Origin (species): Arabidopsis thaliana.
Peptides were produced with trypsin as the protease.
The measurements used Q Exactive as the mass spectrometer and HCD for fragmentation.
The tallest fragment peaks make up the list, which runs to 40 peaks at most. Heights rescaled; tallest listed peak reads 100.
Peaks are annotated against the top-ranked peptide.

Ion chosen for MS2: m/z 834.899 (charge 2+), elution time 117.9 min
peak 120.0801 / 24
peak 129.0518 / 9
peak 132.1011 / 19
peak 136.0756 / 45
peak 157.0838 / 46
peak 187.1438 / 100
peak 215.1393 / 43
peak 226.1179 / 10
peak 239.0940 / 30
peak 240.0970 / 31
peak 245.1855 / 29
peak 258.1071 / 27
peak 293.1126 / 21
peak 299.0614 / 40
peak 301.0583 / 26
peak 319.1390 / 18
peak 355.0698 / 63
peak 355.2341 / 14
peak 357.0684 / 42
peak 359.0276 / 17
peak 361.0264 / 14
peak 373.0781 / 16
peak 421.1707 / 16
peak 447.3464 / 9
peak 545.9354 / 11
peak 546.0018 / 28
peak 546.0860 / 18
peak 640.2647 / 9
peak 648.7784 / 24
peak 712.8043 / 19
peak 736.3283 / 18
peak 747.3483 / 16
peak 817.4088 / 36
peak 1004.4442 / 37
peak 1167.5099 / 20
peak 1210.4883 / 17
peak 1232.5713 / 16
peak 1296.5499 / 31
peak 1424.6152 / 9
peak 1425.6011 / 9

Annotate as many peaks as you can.
132.10 [y1 +I], 245.19 [y2 +L], 215.14 [b2 +TL], 747.35 [b6], 1004.44 [b8 +QE], 1167.51 [b9 +Y], 1296.55 [b10 +E], 648.78 [b10^2], 1424.62 [b11 +Q], 712.80 [b11^2], 355.23 [y3-H2O], 640.26 [b10-NH3^2], 187.14 [a2], 421.17 [int QEY], 136.08 [immonium Y]

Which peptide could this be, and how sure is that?
1. TLNDM[+15.9949]RQEYEQLI	very high, 99%

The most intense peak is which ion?
Peak m/z 187.1438 -> a2: the first 2 residues (TL), charge 1+, minus CO.